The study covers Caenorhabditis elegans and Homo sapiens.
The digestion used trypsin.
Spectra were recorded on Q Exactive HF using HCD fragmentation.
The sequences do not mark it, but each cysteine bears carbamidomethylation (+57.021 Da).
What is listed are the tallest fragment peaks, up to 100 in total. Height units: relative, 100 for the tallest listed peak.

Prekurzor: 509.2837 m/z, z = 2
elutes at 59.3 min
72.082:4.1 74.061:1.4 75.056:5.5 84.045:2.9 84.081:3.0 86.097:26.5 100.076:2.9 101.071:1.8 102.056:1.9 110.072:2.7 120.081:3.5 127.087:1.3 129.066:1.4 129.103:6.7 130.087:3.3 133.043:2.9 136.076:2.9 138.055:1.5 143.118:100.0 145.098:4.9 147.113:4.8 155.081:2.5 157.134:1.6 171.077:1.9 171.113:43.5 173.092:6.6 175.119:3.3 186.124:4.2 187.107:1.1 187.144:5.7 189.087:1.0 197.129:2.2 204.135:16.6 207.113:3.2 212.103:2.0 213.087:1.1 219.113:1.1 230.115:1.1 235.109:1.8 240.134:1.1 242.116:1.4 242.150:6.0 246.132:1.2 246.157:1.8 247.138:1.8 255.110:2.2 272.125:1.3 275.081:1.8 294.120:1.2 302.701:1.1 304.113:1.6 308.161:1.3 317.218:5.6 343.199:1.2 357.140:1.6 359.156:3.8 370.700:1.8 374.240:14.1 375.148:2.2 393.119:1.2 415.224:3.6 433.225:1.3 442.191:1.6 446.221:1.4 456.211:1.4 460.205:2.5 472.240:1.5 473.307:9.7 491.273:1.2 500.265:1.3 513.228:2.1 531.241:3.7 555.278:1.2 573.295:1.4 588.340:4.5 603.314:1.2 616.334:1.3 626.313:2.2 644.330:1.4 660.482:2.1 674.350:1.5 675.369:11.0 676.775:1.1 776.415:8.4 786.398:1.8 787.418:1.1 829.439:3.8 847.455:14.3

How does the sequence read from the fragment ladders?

The precursor, m/z 509.2837 with charge state 2+, has neutral mass 1016.553 Da.

Take water plus a proton (19.018) as the start and read the y series from the C-terminus:
y1 147.113: +128.095 = K
y2 204.135: +57.022 = G
y3 317.218: +113.083 = L/I
y4 374.240: +57.022 = G
y5 473.307: +99.067 = V
y6 588.340: +115.033 = D
y7 675.369: +87.029 = S
y8 776.415: +101.046 = T
y9 847.455: +71.040 = A
From the final y ion to the whole peptide (MH+): 170.11 = maybe A + V, or G + L/I; order not shown

Reading from the N-terminal end, the b series starts at a proton (1.007):
b2 171.113: +170.106 = maybe A + V, or G + L/I; order not shown
b3 242.150: +71.037 = A
b4 343.199: +101.049 = T
b 644.330: +301.131 = an unresolved gap

So far the sequence reads {170.106}ATSDVGLGK, with masses in place of the unread parts. Read L as L or I.

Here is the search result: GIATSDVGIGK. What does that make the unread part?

- GI: calculated 170.106, observed 170.106
The peptide's calculated mass is 1016.550 Da.

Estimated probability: 99%
Ion assignments: 72.082 is immonium V, 74.061 is immonium T, 84.081 is immonium K-NH3, 86.097 is immonium L/I, 129.103 is y1-H2O, 130.087 is y1-NH3, 143.118 is a2, 145.098 is AT-CO internal, 147.113 is y1, 155.081 is AT-H2O internal, 171.077 is TS-H2O internal, 171.113 is b2, 173.092 is AT internal, 186.124 is y2-H2O, 187.107 is y2-NH3, 189.087 is TS internal, 204.135 is y2, 242.150 is b3, 272.125 is DVG internal, 304.113 is TSD internal, 317.218 is y3, 343.199 is b4, 359.156 is SDVG internal, 374.240 is y4, 415.224 is y9-H2O(2+), 473.307 is y5, 588.340 is y6, 616.334 is a7, 626.313 is b7-H2O, 644.330 is b7, 675.369 is y7, 776.415 is y8, 829.439 is y9-H2O, 847.455 is y9